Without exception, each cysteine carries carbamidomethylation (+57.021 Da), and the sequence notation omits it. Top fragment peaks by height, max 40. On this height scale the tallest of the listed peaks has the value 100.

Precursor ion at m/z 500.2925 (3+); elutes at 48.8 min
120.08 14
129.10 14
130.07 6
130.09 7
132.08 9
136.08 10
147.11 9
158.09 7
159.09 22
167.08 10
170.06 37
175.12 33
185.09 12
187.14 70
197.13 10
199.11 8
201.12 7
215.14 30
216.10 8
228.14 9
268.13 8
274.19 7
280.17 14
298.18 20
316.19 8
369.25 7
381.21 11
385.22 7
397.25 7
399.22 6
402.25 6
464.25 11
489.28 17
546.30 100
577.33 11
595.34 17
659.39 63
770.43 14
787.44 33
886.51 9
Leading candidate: TLTPSLVQLGSQVR
ID confidence: 0.99
Elemental formula: C65H115N19O21
Theoretical neutral mass: 1497.8515 Da
Explained intensity: 70%
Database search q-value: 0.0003
Taxon: Sordaria macrospora
Order taken from the database: T1-L2, P4-L6
Ion assignments:
120.08 14 ?
129.10 14 ?
130.07 6 ?
130.09 7 ?
132.08 9 ?
136.08 10 ?
147.11 9 ?
158.09 7 y1-NH3
159.09 22 ?
167.08 10 internal PS-H2O
170.06 37 ?
175.12 33 y1
185.09 12 internal PS
187.14 70 a2
197.13 10 b2-H2O
199.11 8 internal TP
201.12 7 internal SL
215.14 30 b2
216.10 8 ?
228.14 9 internal VQ
268.13 8 ?
274.19 7 y2
280.17 14 ?
298.18 20 b3-H2O
316.19 8 b3
369.25 7 ?
381.21 11 ?
385.22 7 y3-NH3
397.25 7 internal PSLV
399.22 6 internal LTPS
402.25 6 y3
464.25 11 ?
489.28 17 y4
546.30 100 y5
577.33 11 ?
595.34 17 b6-H2O
659.39 63 y6
770.43 14 ?
787.44 33 y7
886.51 9 y8

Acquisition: Taxon: Sordaria macrospora. The sample: genotype: wild type; medium: SWG medium. Enzyme used for proteolysis: trypsin. Measured on Q Exactive HF (HCD).